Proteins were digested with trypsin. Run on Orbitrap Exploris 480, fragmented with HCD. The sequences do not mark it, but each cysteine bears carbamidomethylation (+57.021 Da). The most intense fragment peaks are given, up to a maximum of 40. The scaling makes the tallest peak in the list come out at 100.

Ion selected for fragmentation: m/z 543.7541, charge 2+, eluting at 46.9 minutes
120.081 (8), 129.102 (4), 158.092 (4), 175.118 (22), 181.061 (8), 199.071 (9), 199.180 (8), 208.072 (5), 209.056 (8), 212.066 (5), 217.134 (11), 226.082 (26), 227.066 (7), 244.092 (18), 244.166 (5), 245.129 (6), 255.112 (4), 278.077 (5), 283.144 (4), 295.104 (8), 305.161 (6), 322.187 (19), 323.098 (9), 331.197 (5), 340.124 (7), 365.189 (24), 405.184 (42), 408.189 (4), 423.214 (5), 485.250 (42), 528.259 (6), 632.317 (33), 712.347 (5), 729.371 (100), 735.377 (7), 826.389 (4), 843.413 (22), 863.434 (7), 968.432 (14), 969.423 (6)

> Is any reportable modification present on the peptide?
No modifications to list.

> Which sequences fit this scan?
ENNPFYFR
Confidence: almost certain
Alternatives: nothing close

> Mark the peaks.
175.118: y1; 322.187: y2; 485.250: y3; 632.317: y4; 729.371: y5; 365.189: y5(2+); 843.413: y6; 244.092: b2; 158.092: y1-17; 305.161: y2-17; 712.347: y5-17; 826.389: y6-17; 226.082: b2-18; 227.066: b2-17; 340.124: b3-18; 217.134: PF-28 internal; 245.129: PF internal; 408.189: PFY internal; 120.081: immonium F

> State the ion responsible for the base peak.
Assignment for m/z 729.371: y5, i.e. the last 5 residues (PFYFR), charge 1+.

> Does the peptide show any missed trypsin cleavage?
The peptide contains none.

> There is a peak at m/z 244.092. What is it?
Identity of m/z 244.092: b2 - the first 2 residues (EN), charge 1+.